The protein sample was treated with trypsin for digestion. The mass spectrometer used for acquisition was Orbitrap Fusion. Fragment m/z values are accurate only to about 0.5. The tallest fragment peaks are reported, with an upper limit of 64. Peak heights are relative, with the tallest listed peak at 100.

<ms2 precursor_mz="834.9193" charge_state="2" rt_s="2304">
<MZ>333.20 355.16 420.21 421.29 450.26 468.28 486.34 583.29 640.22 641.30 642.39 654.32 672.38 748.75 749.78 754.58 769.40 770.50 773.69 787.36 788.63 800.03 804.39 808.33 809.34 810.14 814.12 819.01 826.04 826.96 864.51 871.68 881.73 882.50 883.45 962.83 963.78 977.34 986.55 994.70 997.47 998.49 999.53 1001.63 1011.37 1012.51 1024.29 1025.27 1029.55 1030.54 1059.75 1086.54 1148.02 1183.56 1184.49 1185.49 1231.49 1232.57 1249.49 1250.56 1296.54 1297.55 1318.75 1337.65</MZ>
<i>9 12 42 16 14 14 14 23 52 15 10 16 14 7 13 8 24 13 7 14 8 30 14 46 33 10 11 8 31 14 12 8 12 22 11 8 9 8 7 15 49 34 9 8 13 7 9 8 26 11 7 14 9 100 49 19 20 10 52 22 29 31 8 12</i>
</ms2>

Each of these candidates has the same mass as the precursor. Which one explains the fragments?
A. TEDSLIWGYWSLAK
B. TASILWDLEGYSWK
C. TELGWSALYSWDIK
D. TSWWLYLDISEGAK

Candidate B: TASILWDLEGYSWK. How many b and y ions match? 0 for A, 16 for B, 0 for C and 0 for D.

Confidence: firm, 99%
Ions assigned:
333.20 y2 +WK
420.21 y3 +S
583.29 y4 +Y
640.22 y5 +G
769.40 y6 +E
997.47 y8 +DL
1183.56 y9 +W
1296.54 y10 +L
748.75 y12^2+ +SI
486.34 b5
672.38 b6 +W
787.36 b7 +D
1029.55 b9 +LE
1086.54 b10 +G
1249.49 b11 +Y
355.16 b4-H2O
468.28 b5-H2O
654.32 b6-H2O
1318.75 b12-H2O
882.50 y7 or b8-H2O
826.04 parent-H2O^2+
421.29 y3 isotope
641.30 y5 isotope
770.50 y6 isotope
998.49 y8 isotope
1030.54 b9 isotope
1184.49 y9 isotope
1250.56 b11 isotope